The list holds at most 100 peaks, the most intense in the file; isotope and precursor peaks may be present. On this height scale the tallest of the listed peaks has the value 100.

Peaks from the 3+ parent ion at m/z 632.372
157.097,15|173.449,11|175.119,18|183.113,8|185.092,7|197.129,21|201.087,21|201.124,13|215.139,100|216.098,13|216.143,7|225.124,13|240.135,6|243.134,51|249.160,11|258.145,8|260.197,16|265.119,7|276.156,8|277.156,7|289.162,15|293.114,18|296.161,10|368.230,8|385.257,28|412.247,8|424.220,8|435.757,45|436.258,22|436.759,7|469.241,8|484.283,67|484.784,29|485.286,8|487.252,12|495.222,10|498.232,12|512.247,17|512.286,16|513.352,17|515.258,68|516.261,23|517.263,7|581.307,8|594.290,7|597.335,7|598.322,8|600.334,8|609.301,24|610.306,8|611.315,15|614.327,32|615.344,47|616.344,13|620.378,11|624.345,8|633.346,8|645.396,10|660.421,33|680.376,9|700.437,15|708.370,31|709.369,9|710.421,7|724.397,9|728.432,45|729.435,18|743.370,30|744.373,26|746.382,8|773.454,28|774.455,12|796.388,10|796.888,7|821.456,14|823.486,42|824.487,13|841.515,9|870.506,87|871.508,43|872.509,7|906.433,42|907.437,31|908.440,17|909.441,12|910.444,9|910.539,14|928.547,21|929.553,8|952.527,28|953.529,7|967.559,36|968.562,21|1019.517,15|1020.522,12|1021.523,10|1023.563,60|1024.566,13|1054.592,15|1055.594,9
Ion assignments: 260.20: y2 +IK, 645.40: y6, 773.45: y8 +GA, 870.51: y9 +P, 435.76: y9^2, 967.56: y10 +P, 484.28: y10^2, 1054.59: y11 +S, 615.34: b6, 728.43: b7 +I, 841.52: b8 +L, 928.55: b9 +S, 597.34: b6-H2O, 598.32: b6-NH3, 710.42: b7-H2O, 910.54: b9-H2O, 724.40: b15-H2O^2, 700.44: a7, 424.22: internal-PPGAT, 512.25: internal-PGATNA, 436.26: y9^2 13C, 436.76: y9^2 13C2, 484.78: y10^2 13C, 485.29: y10^2 13C2, 616.34: b6 13C, 729.44: b7 13C, 774.46: y8 13C, 871.51: y9 13C, 872.51: y9 13C2, 929.55: b9 13C, 968.56: y10 13C, 1055.59: y11 13C
Peptide candidates: {"KLGTSQILSPPGATNAVIK": "99%"}
Chemical formula: C84H147N23O26
Calculated monoisotopic mass: 1894.0888 Da
Share of listed intensity explained: 37%
Bond coverage: 8 of 18
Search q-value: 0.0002
Precursor neutral mass: 1894.094 Da
Stretches of unproven order: K1-Q6, G12-A13, T14-V17, I18-K19
Likely also present: ELLYEVPEGGR (2+), giving 175.12: y1, 243.13: b2, 289.16: y3, 515.26: y5, 614.33: y6, 743.37: y7, 906.43: y8, 1019.52: y9

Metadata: Sample species: Fusobacterium nucleatum subsp. nucleatum ATCC 23726. Sample details: strain: ATCC 23726; material: cells; genome: NZ_CP028109.1. Digestion enzyme: trypsin. Instrument: Orbitrap Fusion (fragmentation by HCD).